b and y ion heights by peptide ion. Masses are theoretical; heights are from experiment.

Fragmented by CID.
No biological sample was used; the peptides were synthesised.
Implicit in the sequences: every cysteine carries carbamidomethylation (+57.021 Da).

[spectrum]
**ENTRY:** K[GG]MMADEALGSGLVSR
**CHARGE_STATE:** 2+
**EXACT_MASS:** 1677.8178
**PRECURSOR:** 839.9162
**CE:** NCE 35
ProductMz    height Annotation
  262.151        80        y2
  361.219       100        y3
  374.186       180        b2
  430.253        40    y9(2+)
  446.189        20    b7(2+)
  474.303        50        y4
  505.226       290        b3
  531.325       270        y5
  576.263       180        b4
  618.357       240        y6
  675.378       999        y7
  691.290       200        b5
  709.344        20   b13(2+)
  718.847        20   y14(2+)
  788.462       480        y8
  820.333       170        b6
  859.500       360        y9
  891.370       220        b7
  988.542       400       y10
 1004.454       529        b8
 1061.475       110        b9
 1103.569       400       y11
 1148.507       150       b10
 1174.606       490       y12
 1205.529        30       b11
 1305.647       589       y13
 1318.613        90       b12
 1417.681       140       b13
 1436.687        40       y14
 1504.713        40       b14

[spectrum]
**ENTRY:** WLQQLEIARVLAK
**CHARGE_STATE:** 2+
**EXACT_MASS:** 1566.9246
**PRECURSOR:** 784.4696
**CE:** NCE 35
ProductMz    height Annotation
  300.171       176        b2
  331.234       176        y3
  428.229       353        b3
  430.302       118        y4
  506.829       411    y9(2+)
  556.288       294        b4
  569.822       411    b9(2+)
  570.859       118   y10(2+)
  586.404       529        y5
  619.356       353   b10(2+)
  634.888       705   y11(2+)
  657.441       705        y6
  669.372       294        b5
  675.898       353   b11(2+)
  691.430       881   y12(2+)
  711.417       411   b12(2+)
  770.525       881        y7
  899.567       999        y8
  911.499       176        b7
  982.536       118        b8
 1012.651       529        y9
 1138.637       235        b9
 1140.710       588       y10
 1237.705       235       b10
 1268.769       235       y11
 1350.789       588       b11
 1421.826       470       b12

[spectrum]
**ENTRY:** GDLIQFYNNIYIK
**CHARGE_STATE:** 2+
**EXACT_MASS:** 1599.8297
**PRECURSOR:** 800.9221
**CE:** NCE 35
ProductMz    height Annotation
  260.197        80        y2
  286.140       190        b3
  399.224       200        b4
  423.260       529        y3
  464.250        20    y7(2+)
  527.282       170        b5
  536.344       150        y4
  537.785        30    y8(2+)
  601.814       120    y9(2+)
  650.387       180        y5
  658.356       240   y10(2+)
  674.351       330        b6
  714.898        60   y11(2+)
  764.430       480        y6
  772.411       110   y12(2+)
  837.414       210        b7
  927.493       759        y7
  951.457       100        b8
 1065.500        70        b9
 1074.562       999        y8
 1178.584       430       b10
 1202.620       969        y9
 1315.704        40       y10
 1341.647       190       b11
 1454.731       430       b12

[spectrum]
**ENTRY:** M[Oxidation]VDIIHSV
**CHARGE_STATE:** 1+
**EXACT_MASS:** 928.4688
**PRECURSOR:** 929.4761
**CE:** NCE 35
ProductMz    height Annotation
  342.177       280        y3
  362.138        50        b3
  455.261       130        y4
  475.222       100        b4
  568.345       120        y5
  588.306       110        b5
  683.372       130        y6
  725.365       919        b6
  782.441        20        y7
  812.397       999        b7

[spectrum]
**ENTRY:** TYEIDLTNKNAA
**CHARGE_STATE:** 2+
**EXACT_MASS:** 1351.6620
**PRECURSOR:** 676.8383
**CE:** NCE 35
ProductMz    height Annotation
  265.118        80        b2
  394.161        70        b3
  403.230        10        y4
  507.245       110        b4
  517.273        80        y5
  539.774       110    b9(2+)
  544.783        60   y10(2+)
  596.796       490   b10(2+)
  618.321       310        y6
  622.272       130        b5
  632.314       999   b11(2+)
  731.405        60        y7
  735.356        80        b6
  836.404        50        b7
  846.432       130        y8
  950.447        10        b8
  959.516        60        y9
 1078.542       100        b9
 1088.558        80       y10
 1192.584       110       b10

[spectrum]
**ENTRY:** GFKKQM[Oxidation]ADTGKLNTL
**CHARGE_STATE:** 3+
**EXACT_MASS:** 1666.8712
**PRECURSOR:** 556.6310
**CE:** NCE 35
ProductMz    height Annotation
  205.097        67        b2
  233.150       100        y2
  368.694        33    b6(2+)
  404.213       133    b7(2+)
  431.237        67    y8(2+)
  461.287        67        b4
  461.726       999    b8(2+)
  512.250       133    b9(2+)
  540.274       100   y10(2+)
  588.372        67        y5
  589.346        67        b5
  604.303       233   y11(2+)
  645.393       300        y6
  661.350       233   b12(2+)
  668.350       566   y12(2+)
  718.372       533   b13(2+)
  732.398       899   y13(2+)
  736.381        67        b6
  746.441       599        y7
  768.896       433   b14(2+)
  807.418        33        b7
  861.468       233        y8
  922.445        33        b8
  932.505       100        y9

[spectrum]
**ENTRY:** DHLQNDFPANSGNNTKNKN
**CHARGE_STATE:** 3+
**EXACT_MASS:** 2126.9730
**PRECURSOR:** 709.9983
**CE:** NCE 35
ProductMz    height Annotation
  253.093       260        b2
  261.156        20        y2
  359.696        10    y6(2+)
  362.156        10    b6(2+)
  366.177       220        b3
  375.199        50        y3
  416.717        10    y7(2+)
  435.691        20    b7(2+)
  445.228        20    y8(2+)
  484.217        30    b8(2+)
  488.744        50    y9(2+)
  494.236       100        b4
  503.294        50        y4
  519.736        20    b9(2+)
  545.765        50   y10(2+)
  581.284        30   y11(2+)
  604.341        80        y5
  608.279        70        b5
  620.273       100   b11(2+)
  629.810       250   y12(2+)
  648.784        50   b12(2+)
  703.345        20   y13(2+)
  718.384        20        y6
  723.306       260        b6
  760.858        60   y14(2+)
  813.351        40   b15(2+)
  817.880       380   y15(2+)
  832.427        40        y7
  870.374       490        b7
  877.398        30   b16(2+)
  881.909       430   y16(2+)
  889.449       100        y8
  934.420        90   b17(2+)
  938.451       999   y17(2+)
  976.481        90        y9
  998.467        90   b18(2+)
 1038.464       100        b9
 1090.524        80       y10
 1152.507        40       b10
 1161.561        30       y11
 1239.539        10       b11
 1258.613        80       y12
 1405.682        20       y13

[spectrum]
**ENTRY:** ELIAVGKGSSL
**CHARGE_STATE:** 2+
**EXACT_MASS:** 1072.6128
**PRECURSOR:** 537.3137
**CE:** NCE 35
ProductMz    height Annotation
  219.134        30        y2
  243.134       100        b2
  356.218        80        b3
  363.187        20        y4
  416.250        60    y9(2+)
  427.255       100        b4
  428.250        20    b9(2+)
  471.766       270   b10(2+)
  472.792        70   y10(2+)
  491.282        50        y5
  526.324       230        b5
  548.304       999        y6
  583.345        20        b6
  647.372       240        y7
  711.440        30        b7
  718.409       320        y8
  831.493       140        y9
  855.493        60        b9
  942.525        40       b10

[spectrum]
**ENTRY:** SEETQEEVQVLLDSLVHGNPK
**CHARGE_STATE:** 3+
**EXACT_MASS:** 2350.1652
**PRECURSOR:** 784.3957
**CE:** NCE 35
ProductMz    height Annotation
  244.166        20        y2
  346.124        50        b3
  358.208        30        y3
  382.724        10    y7(2+)
  415.230        30        y4
  426.240        30    y8(2+)
  447.172        50        b4
  483.754        30    y9(2+)
  540.296        50   y10(2+)
  552.289        50        y5
  575.231        50        b5
  596.838        50   y11(2+)
  646.372        60   y12(2+)
  651.357        40        y6
  704.273       180        b6
  710.401       150   y13(2+)
  759.936       210   y14(2+)
  764.441        60        y7
  824.457       330   y15(2+)
  833.316        30        b7
  851.473        20        y8
  888.978       739   y16(2+)
  932.384        20        b8
  953.007       390   y17(2+)
  966.500        30        y9
  968.979        20   b17(2+)
  997.489        20   b18(2+)
 1003.531       819   y18(2+)
 1054.511        20   b19(2+)
 1060.443       100        b9
 1068.053       999   y19(2+)
 1079.584        30       y10
 1159.511        10       b10
 1192.668        10       y11